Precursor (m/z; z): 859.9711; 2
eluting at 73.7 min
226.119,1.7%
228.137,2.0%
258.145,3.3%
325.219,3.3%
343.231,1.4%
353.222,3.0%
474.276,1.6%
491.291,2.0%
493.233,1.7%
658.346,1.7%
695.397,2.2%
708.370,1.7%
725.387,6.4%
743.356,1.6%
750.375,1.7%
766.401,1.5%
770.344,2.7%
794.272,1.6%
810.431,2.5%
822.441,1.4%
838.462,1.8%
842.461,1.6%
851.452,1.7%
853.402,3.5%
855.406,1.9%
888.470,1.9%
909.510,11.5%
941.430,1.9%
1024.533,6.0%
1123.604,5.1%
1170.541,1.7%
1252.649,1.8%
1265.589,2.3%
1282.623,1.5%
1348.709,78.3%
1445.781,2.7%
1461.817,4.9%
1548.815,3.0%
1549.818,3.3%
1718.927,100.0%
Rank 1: GLSIPQVDAIFSSTRK (confidence 99%)
Modified residues: none
Calculated mass: 1717.9363 Da
Precursor mass error: -5.0 ppm
Intensity explained: 83%
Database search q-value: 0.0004
Measured neutral mass: 1717.928 Da
Stretches of unproven order: G1-L2, P5-Q6, F11-S12, S13-K16
Peak assignments: 226.119 is internal-PQ; 258.145 is b3; 491.291 is y4; 695.397 is b7; 708.370 is y6-NH3; 725.387 is y6; 766.401 is y14-NH3++; 810.431 is b8; 822.441 is y15-H2O++; 838.462 is y7; 851.452 is prec-NH3++; 909.510 is y8; 1024.533 is y9; 1123.604 is y10; 1348.709 is y12; 1548.815 is y14; 1549.818 is y14 iso1; 1718.927 is prec

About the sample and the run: Protein cleavage by trypsin. Instrument used: timsTOF Pro.